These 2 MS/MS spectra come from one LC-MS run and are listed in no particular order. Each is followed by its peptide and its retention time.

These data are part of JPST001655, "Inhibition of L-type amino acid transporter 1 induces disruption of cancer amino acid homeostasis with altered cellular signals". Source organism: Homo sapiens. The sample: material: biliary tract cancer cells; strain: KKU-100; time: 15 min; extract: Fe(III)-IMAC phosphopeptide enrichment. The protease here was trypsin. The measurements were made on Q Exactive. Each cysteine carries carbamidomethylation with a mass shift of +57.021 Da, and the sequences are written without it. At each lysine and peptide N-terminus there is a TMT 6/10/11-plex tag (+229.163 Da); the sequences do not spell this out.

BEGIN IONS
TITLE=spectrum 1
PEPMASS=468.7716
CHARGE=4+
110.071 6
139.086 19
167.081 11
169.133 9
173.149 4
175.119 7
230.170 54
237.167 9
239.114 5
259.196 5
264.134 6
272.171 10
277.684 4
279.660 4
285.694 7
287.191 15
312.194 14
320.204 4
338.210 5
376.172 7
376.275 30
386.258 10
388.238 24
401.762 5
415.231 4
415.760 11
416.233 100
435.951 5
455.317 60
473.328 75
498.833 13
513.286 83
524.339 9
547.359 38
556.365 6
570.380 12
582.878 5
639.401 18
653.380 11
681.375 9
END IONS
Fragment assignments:
376.275: y1 +K
473.328: y2 +P
237.167: y2++
570.380: y3 +P
285.694: y3++
287.191: b1 +G
416.233: b2 +E
513.286: b3 +P
681.375: b5 +PA
455.317: y2-H2O
639.401: y4-H3PO4
320.204: y4-H3PO4++
498.833: y5-H3PO4++
547.359: y6-H3PO4++
582.878: y7-H3PO4++
259.196: a1
388.238: a2
653.380: a5
230.170: tag ion
First choice: GEPPAPKS[Phospho]PPK (0.99)
RT: 49.3 min

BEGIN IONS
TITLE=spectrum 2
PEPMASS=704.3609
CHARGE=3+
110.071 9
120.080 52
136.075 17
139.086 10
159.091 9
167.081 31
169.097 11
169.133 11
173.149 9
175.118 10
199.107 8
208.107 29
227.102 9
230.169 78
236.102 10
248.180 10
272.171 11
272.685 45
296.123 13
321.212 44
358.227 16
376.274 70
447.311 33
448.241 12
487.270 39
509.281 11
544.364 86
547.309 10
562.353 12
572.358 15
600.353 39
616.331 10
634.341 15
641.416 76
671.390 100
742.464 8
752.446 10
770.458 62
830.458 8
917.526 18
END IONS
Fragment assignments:
376.274: y1 +K
447.311: y2 +A
544.364: y3 +P
272.685: y3++
641.416: y4 +P
321.212: y4++
358.227: b1 +Q
487.270: b2 +E
600.353: b3 +L
671.390: b4 +A
770.458: b5 +V
917.526: b6 +F
752.446: b5-H2O
572.358: a3
742.464: a5
169.097: int. PA
199.107: int. PE-CO
227.102: int. PE
120.080: imm F
230.169: tag ion
First choice: QELAVFCS[Phospho]PEPPAK (0.99)
RT: 77.0 min